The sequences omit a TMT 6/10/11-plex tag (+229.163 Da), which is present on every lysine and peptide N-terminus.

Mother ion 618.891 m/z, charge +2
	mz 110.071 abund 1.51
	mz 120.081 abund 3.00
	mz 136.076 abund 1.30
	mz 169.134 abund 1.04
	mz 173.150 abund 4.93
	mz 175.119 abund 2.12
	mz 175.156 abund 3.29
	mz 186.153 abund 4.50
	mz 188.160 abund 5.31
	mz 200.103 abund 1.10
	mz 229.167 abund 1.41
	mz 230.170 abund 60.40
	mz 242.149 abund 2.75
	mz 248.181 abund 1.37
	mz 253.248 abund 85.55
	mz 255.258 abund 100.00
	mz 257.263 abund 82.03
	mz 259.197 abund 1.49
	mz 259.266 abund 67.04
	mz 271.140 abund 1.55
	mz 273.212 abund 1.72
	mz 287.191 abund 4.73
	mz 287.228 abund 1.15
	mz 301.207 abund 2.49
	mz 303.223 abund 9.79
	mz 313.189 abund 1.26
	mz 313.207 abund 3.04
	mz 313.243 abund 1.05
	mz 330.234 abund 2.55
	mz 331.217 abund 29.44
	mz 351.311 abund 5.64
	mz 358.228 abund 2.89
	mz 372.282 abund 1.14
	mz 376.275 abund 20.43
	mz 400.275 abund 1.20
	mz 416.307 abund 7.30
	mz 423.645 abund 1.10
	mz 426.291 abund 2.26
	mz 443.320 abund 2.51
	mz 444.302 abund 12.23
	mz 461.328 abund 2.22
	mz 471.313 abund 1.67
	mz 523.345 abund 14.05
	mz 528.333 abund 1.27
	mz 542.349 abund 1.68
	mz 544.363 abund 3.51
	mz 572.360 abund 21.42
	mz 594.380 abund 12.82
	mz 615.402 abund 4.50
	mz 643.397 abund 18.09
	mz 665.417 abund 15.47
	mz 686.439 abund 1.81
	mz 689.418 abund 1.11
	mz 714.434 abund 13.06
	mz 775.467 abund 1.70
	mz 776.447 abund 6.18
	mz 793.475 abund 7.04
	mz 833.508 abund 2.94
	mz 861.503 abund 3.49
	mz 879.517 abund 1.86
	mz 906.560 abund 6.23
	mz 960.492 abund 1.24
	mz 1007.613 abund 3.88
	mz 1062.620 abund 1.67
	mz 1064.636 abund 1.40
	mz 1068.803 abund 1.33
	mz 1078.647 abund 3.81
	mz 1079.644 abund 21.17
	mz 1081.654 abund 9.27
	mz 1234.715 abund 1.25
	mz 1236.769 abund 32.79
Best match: TIQAAFK
Conf.: 99%
Alternative assignments: none close
PTMs: only the fixed ones | Calculated mass: 1235.7644 Da | Intensity explained: 41% | Bonds covered: 6 of 6 | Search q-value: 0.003 | Species: Pisum sativum | Order not fixed by the main ion series: none
Explained peaks: 120.08 immonium F, 230.17 cleaved tag, 271.14 int(QAA), 303.22 a1, 313.19 int(IQA), 331.22 b1, 376.28 y1, 416.31 a2, 426.29 b2-H2O, 444.30 b2, 523.35 y2, 544.36 a3, 572.36 b3, 594.38 y3, 615.40 a4, 643.40 b4, 665.42 y4, 686.44 a5, 714.43 b5, 776.45 y5-NH3, 793.48 y5, 833.51 a6, 861.50 b6, 906.56 y6, 1236.77 parent

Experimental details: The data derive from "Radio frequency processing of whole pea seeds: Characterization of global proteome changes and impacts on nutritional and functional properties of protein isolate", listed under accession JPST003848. The biological material was derived from Lathyrus oleraceus subsp. oleraceus. Recorded for this sample: material: seed protein isolate. Protein cleavage by trypsin. Acquisition was done on Q Exactive.